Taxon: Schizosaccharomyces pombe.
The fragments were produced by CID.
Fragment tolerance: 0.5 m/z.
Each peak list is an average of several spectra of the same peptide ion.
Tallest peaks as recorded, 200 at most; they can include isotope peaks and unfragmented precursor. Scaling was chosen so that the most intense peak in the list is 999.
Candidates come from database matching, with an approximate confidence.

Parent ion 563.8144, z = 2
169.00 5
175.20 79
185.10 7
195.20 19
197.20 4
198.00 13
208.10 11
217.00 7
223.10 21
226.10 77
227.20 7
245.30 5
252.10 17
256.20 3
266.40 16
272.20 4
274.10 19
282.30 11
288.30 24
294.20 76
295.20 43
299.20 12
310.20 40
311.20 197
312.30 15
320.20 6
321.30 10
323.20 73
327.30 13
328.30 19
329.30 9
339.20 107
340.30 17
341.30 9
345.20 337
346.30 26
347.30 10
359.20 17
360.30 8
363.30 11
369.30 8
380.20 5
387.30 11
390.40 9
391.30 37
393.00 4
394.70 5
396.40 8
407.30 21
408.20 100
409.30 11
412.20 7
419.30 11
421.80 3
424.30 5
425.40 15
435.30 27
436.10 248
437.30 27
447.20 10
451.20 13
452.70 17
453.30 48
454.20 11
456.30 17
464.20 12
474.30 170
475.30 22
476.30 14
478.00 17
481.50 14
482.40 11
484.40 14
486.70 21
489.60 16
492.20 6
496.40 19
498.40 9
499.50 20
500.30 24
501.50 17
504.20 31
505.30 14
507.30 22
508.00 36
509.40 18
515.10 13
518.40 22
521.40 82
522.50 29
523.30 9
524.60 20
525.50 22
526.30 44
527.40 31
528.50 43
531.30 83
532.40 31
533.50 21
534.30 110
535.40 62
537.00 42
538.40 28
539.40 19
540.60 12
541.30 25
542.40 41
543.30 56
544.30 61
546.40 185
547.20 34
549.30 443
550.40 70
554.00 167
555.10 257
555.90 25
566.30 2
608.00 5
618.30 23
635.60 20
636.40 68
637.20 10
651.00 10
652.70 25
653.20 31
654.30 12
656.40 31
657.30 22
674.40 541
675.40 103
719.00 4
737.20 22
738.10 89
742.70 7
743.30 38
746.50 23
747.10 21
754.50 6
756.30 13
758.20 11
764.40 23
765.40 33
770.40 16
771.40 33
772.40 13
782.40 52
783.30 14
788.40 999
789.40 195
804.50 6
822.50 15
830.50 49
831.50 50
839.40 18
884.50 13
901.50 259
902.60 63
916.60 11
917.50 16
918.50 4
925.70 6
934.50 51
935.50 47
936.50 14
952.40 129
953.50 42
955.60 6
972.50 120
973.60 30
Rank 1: GPALNISEGIR
Confidence: 0.99
Backbone bonds with an ion: 8 of 10; Protein match: Vigilin 1 (vgl1, O59810); Species: Schizosaccharomyces pombe; Order not shown by the fragments: G1-P2, I6-S7
Annotation: [(175.20, "y1"), (226.10, "b3"), (288.30, "y2"), (311.20, "a4"), (339.20, "b4"), (345.20, "y3"), (435.30, "b5-H2O"), (453.30, "b5"), (454.20, "b5 M+1"), (474.30, "y4"), (475.30, "y4 M+1"), (543.30, "y5-H2O"), (544.30, "y5-NH3"), (549.30, "b6-NH3"), (550.40, "b6-NH3 M+1"), (555.10, "p-H2O++"), (636.40, "b7-NH3"), (656.40, "y6-H2O"), (674.40, "y6"), (675.40, "y6 M+1"), (764.40, "b8-H2O"), (765.40, "b8-NH3"), (771.40, "y7-NH3"), (772.40, "y7-NH3 M+1"), (782.40, "b8"), (783.30, "b8 M+1"), (788.40, "y7"), (789.40, "y7 M+1"), (901.50, "y8"), (902.60, "y8 M+1"), (934.50, "b10-H2O"), (952.40, "b10"), (953.50, "b10 M+1"), (972.50, "y9"), (973.60, "y9 M+1")]